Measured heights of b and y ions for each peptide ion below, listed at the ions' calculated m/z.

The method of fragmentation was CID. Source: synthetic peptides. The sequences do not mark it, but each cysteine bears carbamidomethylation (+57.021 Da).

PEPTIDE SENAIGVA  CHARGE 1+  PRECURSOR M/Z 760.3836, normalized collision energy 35
359.229 : 0.03 <y4>
402.162 : 0.12 <b4>
430.266 : 0.02 <y5>
515.246 : 0.27 <b5>
544.309 : 0.02 <y6>
572.267 : 0.09 <b6>
671.336 : 1.00 <b7>

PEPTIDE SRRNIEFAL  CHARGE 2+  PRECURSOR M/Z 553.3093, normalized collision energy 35
203.139 : 0.05 <y2>
244.140 : 0.05 <b2>
257.646 : 0.11 <b4^2+>
314.188 : 0.05 <b5^2+>
350.207 : 0.05 <y3>
378.709 : 1.00 <b6^2+>
400.242 : 0.05 <b3>
452.243 : 0.40 <b7^2+>
479.250 : 0.15 <y4>
487.762 : 0.55 <b8^2+>
509.793 : 0.03 <y8^2+>
514.284 : 0.05 <b4>
627.369 : 0.03 <b5>
756.411 : 0.03 <b6>
862.478 : 0.09 <y7>

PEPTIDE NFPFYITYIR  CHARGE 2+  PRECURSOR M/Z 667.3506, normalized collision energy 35
262.119 : 0.13 <b2>
359.171 : 0.02 <b3>
451.266 : 0.04 <y3>
536.795 : 1.00 <y8^2+>
552.314 : 0.07 <y4>
610.329 : 0.05 <y9^2+>
782.387 : 0.04 <b6>
828.461 : 0.06 <y6>
883.435 : 0.02 <b7>
975.530 : 0.03 <y7>
1072.583 : 0.85 <y8>
1159.582 : 0.01 <b9>

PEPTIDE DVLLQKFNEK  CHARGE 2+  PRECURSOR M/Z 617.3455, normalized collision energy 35
215.103 : 0.22 <b2>
276.155 : 0.04 <y2>
328.187 : 0.32 <b3>
390.198 : 0.12 <y3>
397.214 : 0.05 <y6^2+>
422.750 : 0.01 <b7^2+>
441.271 : 0.09 <b4>
453.756 : 0.22 <y7^2+>
479.771 : 0.02 <b8^2+>
510.298 : 1.00 <y8^2+>
537.267 : 0.30 <y4>
544.293 : 0.04 <b9^2+>
559.832 : 0.54 <y9^2+>
569.329 : 0.11 <b5>
665.362 : 0.31 <y5>
697.424 : 0.04 <b6>
793.420 : 0.46 <y6>
844.493 : 0.09 <b7>
906.504 : 0.46 <y7>
958.536 : 0.04 <b8>
1019.588 : 0.15 <y8>
1087.578 : 0.08 <b9>

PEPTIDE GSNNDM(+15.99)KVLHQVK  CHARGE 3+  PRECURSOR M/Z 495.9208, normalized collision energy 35
145.061 : 0.03 <b2>
147.113 : 0.01 <y1>
246.181 : 0.02 <y2>
256.153 : 0.05 <y4^2+>
259.104 : 0.01 <b3>
312.695 : 0.11 <y5^2+>
362.229 : 0.09 <y6^2+>
373.147 : 0.04 <b4>
374.240 : 0.16 <y3>
382.156 : 0.03 <b7^2+>
431.690 : 0.04 <b8^2+>
488.174 : 0.03 <b5>
511.299 : 0.29 <y4>
556.761 : 0.43 <b10^2+>
614.329 : 0.49 <y10^2+>
620.791 : 0.04 <b11^2+>
624.383 : 0.35 <y5>
635.209 : 0.03 <b6>
670.325 : 0.10 <b12^2+>
671.351 : 1.00 <y11^2+>
714.867 : 0.02 <y12^2+>
723.451 : 0.06 <y6>
763.304 : 0.03 <b7>
862.372 : 0.03 <b8>

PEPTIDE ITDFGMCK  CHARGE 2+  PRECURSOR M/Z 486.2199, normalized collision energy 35
215.139 : 0.23 <b2>
307.143 : 0.04 <y2>
330.166 : 0.07 <b3>
379.154 : 0.01 <y6^2+>
429.678 : 0.04 <y7^2+>
438.184 : 0.04 <y3>
477.234 : 0.63 <b4>
495.205 : 0.17 <y4>
534.256 : 0.02 <b5>
642.274 : 0.21 <y5>
665.296 : 0.02 <b6>
757.301 : 1.00 <y6>
825.327 : 0.03 <b7>
858.348 : 0.31 <y7>

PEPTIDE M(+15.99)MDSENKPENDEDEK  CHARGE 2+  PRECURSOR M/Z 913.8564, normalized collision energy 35
276.155 : 0.06 <y2>
391.182 : 0.05 <y3>
394.110 : 0.07 <b3>
520.225 : 0.20 <y4>
539.713 : 0.01 <b9^2+>
609.268 : 0.02 <y10^2+>
610.185 : 0.06 <b5>
635.252 : 0.07 <y5>
673.789 : 0.01 <y11^2+>
717.305 : 0.20 <y12^2+>
718.769 : 0.02 <b12^2+>
724.228 : 0.12 <b6>
749.295 : 0.18 <y6>
774.818 : 0.15 <y13^2+>
776.282 : 0.06 <b13^2+>
840.804 : 0.15 <b14^2+>
852.323 : 0.21 <b7>
878.337 : 0.03 <y7>
975.390 : 1.00 <y8>
1078.418 : 0.07 <b9>
1103.485 : 0.12 <y9>
1192.461 : 0.04 <b10>
1217.528 : 0.13 <y10>
1307.488 : 0.16 <b11>
1346.571 : 0.03 <y11>
1433.603 : 0.08 <y12>
1436.530 : 0.04 <b12>
1548.630 : 0.07 <y13>
1551.557 : 0.40 <b13>
1680.600 : 0.06 <b14>

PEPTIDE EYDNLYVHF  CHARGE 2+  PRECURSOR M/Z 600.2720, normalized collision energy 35
293.113 : 0.13 <b2>
303.145 : 0.08 <y2>
402.214 : 0.07 <y3>
408.140 : 0.05 <b3>
454.219 : 0.02 <y7^2+>
517.733 : 1.00 <b8^2+>
522.183 : 0.03 <b4>
535.751 : 0.01 <y8^2+>
565.277 : 0.32 <y4>
635.267 : 0.09 <b5>
678.361 : 0.06 <y5>
792.404 : 0.06 <y6>
798.330 : 0.03 <b6>
897.399 : 0.02 <b7>
907.431 : 0.36 <y7>
1034.458 : 0.08 <b8>

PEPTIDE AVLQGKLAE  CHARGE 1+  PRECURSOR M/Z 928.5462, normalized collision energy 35
284.197 : 0.02 <b3>
412.255 : 0.08 <b4>
460.277 : 0.06 <y4>
469.277 : 0.12 <b5>
517.298 : 0.15 <y5>
597.372 : 0.22 <b6>
645.357 : 0.05 <y6>
710.456 : 1.00 <b7>
758.441 : 0.16 <y7>
781.493 : 0.82 <b8>
857.509 : 0.01 <y8>

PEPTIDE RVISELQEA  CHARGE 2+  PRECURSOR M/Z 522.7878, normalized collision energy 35
219.098 : 0.08 <y2>
256.177 : 0.01 <b2>
347.156 : 0.05 <y3>
349.713 : 0.04 <b6^2+>
369.261 : 0.13 <b3>
413.743 : 0.11 <b7^2+>
456.293 : 0.03 <b4>
460.240 : 0.06 <y4>
478.264 : 1.00 <b8^2+>
585.336 : 0.12 <b5>
589.283 : 0.01 <y5>
676.315 : 0.06 <y6>
698.420 : 0.18 <b6>
826.478 : 0.39 <b7>

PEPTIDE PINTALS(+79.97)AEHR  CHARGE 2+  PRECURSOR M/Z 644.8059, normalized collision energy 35
312.178 : 0.03 <y2>
325.187 : 0.02 <b3>
426.235 : 0.01 <b4>
441.220 : 0.01 <y3>
497.272 : 0.02 <b5>
512.258 : 0.02 <y4>
539.737 : 0.03 <y9^2+>
596.280 : 1.00 <y10^2+>
610.356 : 0.03 <b6>
679.256 : 0.03 <y5>
792.340 : 0.02 <y6>
863.377 : 0.01 <y7>

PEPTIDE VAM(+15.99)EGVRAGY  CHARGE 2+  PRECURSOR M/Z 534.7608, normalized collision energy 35
171.113 : 0.03 <b2>
182.081 : 0.07 <y1>
239.103 : 0.06 <y2>
310.140 : 0.06 <y3>
311.669 : 0.01 <y6^2+>
318.148 : 0.06 <b3>
376.190 : 0.02 <y7^2+>
380.195 : 0.02 <b7^2+>
415.713 : 0.04 <b8^2+>
444.224 : 0.13 <b9^2+>
447.191 : 0.11 <b4>
449.708 : 1.00 <y8^2+>
466.241 : 0.39 <y4>
485.227 : 0.14 <y9^2+>
504.212 : 0.25 <b5>
565.309 : 0.10 <y5>
603.281 : 0.15 <b6>
622.331 : 0.36 <y6>
751.373 : 0.31 <y7>
759.382 : 0.13 <b7>
830.419 : 0.09 <b8>
887.440 : 0.08 <b9>
898.409 : 0.15 <y8>
969.446 : 0.04 <y9>

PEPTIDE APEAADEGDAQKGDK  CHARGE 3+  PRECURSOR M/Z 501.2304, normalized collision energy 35
147.113 : 0.03 <y1>
169.097 : 0.14 <b2>
298.140 : 0.14 <b3>
319.161 : 0.05 <y3>
323.680 : 0.14 <y6^2+>
369.177 : 0.11 <b4>
381.193 : 0.05 <y7^2+>
409.704 : 0.24 <y8^2+>
440.214 : 0.11 <b5>
447.256 : 0.05 <y4>
474.225 : 0.30 <y9^2+>
531.739 : 0.46 <y10^2+>
555.241 : 0.08 <b6>
567.257 : 0.57 <y11^2+>
575.315 : 0.11 <y5>
592.265 : 0.08 <b12^2+>
602.776 : 0.70 <y12^2+>
620.776 : 0.05 <b13^2+>
646.352 : 0.05 <y6>
667.297 : 1.00 <y13^2+>
678.289 : 0.16 <b14^2+>
684.284 : 0.05 <b7>
715.823 : 0.16 <y14^2+>
818.400 : 0.03 <y8>
856.332 : 0.08 <b9>
947.443 : 0.03 <y9>

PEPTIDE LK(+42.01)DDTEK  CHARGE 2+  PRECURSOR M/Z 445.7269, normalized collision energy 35
147.113 : 0.05 <y1>
257.629 : 0.03 <b4^2+>
276.155 : 0.03 <y2>
284.197 : 0.29 <b2>
372.674 : 0.02 <b6^2+>
377.203 : 0.19 <y3>
389.185 : 0.13 <y6^2+>
399.224 : 0.07 <b3>
492.230 : 0.09 <y4>
514.251 : 0.12 <b4>
607.257 : 1.00 <y5>
615.298 : 0.02 <b5>
744.341 : 0.04 <b6>
777.362 : 0.24 <y6>